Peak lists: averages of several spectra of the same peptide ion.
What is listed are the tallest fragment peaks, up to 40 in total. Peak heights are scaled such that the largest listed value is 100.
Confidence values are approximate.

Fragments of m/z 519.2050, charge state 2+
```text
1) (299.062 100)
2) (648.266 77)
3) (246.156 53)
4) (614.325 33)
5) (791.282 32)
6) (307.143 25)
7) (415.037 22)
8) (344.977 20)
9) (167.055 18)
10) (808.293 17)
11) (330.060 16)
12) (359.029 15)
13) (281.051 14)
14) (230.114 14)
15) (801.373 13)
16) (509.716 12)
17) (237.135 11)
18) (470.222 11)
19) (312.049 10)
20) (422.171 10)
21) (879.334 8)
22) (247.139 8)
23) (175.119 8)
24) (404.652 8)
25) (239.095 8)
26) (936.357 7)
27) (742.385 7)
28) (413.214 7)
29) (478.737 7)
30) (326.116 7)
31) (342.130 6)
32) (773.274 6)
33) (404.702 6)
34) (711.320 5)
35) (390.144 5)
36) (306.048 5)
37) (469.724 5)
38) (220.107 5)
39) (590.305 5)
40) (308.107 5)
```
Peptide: TGAC[+57.0215]PEDC[+57.0215]K
Probability correct: 0.99
Share of listed intensity explained: 27%
Protein: Biotin synthase (bioB, P12996)
Location: 50-58
Annotated peaks: y2 at 307.143, y3 at 422.171, y5 at 648.266, y6 at 808.293, y6^2 at 404.652, y7 at 879.334, y8 at 936.357, b3 at 230.114, b4 at 390.144, int. PED at 342.130

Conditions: The sample originates from Escherichia coli. Fragmentation: HCD.